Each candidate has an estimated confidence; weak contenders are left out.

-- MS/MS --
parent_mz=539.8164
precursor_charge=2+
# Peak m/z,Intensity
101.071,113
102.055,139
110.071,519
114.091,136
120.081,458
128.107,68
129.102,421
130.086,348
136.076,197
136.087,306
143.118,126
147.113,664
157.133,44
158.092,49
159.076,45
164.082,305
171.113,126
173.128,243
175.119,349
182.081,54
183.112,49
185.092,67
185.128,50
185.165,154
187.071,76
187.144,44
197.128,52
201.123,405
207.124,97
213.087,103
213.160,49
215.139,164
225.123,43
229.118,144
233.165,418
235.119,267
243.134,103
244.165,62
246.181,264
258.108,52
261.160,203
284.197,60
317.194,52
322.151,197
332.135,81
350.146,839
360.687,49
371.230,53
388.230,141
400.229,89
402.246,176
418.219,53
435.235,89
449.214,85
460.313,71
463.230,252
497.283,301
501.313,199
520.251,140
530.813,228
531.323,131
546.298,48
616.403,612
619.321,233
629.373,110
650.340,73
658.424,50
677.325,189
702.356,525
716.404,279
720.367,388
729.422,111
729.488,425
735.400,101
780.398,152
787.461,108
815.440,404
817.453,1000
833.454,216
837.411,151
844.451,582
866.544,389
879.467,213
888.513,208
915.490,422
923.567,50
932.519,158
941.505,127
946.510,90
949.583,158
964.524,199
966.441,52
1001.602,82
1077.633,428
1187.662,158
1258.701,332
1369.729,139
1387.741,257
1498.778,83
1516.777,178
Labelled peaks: y1 at 147.11, y2 at 246.18, y4 at 460.31, y6 at 616.40, y7 at 729.49, y8 at 866.54, y9 at 923.57, b2 at 213.09, b3 at 350.15, b4 at 463.23, b5 at 520.25, b6 at 619.32, b7 at 720.37, b7^2+ at 360.69, b8 at 833.45, b9 at 932.52, y1-18 at 129.10, y1-17 at 130.09, b3-18 at 332.14, b7-18 at 702.36, b8-18 at 815.44, a2 at 185.09, a3 at 322.15, a4 at 435.24, precursor-18^2+ at 530.81, internal LGVT at 371.23, Imm-E at 102.06, Imm-H at 110.07
First choice: (+26)-EGHLGVTLVK
Estimated confidence: 0.85
Next best: none of these - 0.15
Modifications: an acetaldehyde adduct on the N-terminus; Intensity explained: 39%; Measured neutral mass: 1077.618 Da

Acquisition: Source organism: Nicotiana benthamiana. Recorded for this sample: material: leaf nuclear fractions and isolated Cajal bodies; extract: fluorescence-activated sorted nuclei and particles, crosslink reversed; method: label-free, Orbitrap Exploris 480, top20 HCD; pooled peak list. Proteins were proteolysed with trypsin. The software merged each recognised isotope cluster into one peak at charge 1.